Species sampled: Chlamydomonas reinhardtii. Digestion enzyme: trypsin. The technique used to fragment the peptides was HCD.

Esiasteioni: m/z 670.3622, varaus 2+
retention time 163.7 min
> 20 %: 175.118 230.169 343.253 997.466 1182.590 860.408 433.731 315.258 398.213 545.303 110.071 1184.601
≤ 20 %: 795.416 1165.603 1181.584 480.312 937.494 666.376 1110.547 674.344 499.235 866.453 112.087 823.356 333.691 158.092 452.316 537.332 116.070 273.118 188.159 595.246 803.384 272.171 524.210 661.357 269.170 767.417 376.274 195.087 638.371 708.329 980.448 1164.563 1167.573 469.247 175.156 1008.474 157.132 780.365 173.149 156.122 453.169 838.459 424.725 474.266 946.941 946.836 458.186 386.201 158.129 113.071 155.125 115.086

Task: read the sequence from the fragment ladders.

Charge 2+ and m/z 670.3622 put the neutral mass of the precursor at 1338.710 Da.

The y ladder begins at 19.018 (water plus a proton) and is read from the C-terminus:
y1 175.118: +156.100 = R
y ion 474.266: +299.148 = tentatively L/I + W, order unknown
y ion 545.303: +71.037 = A
y ion 674.344: +129.041 = E
y ion 803.384: +129.040 = E
y ion 860.408: +57.024 = G
y ion 997.466: +137.058 = H
From the final y ion to the whole peptide (MH+): 342.25 = L/I with the terminal +229.16

b fragments, read from the N-terminus, starting with one proton (1.007):
b1 343.253: +342.246 = L/I with the terminal +229.16
b2 480.312: +137.059 = H
b3 537.332: +57.020 = G
b4 666.376: +129.044 = E
b5 795.416: +129.040 = E
b6 866.453: +71.037 = A
b7 937.494: +71.041 = A
b9 1165.603: +228.109 = tentatively D + L/I, or E + V, or M + P, order unknown
Beyond the last b ion, up to the whole peptide (MH+, less water): 156.10 = R

These singly charged ions give only part of the sequence: [+229.1629]-LHGEEAA<228.109>R. L = Leu or Ile.

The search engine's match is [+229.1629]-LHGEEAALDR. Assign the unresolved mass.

228.109 = LD (calculated 228.111)
Whole peptide: calculated 1338.709 Da, measured 1338.710.

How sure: 0.99
Assignments: y1 (175.118); y4 (474.266); y5 (545.303); y6 (674.344); y7 (803.384); y8 (860.408); y9 (997.466); y9++ (499.235); b1 (343.253); b2 (480.312); b3 (537.332); b4 (666.376); b5 (795.416); b5++ (398.213); b6 (866.453); b6++ (433.731); b7 (937.494); b7++ (469.247); b9 (1165.603); y1-NH3 (158.092); y2-NH3 (273.118); y3-NH3 (386.201); y9-NH3 (980.448); b6-H2O++ (424.725); a1 (315.258); a2 (452.316); a5 (767.417); a6 (838.459); precursor-H2O++ (661.357); internal HG (195.087); internal HGEE (453.169); immonium H (110.071); immonium R-NH3 (112.087); intact tag (230.169)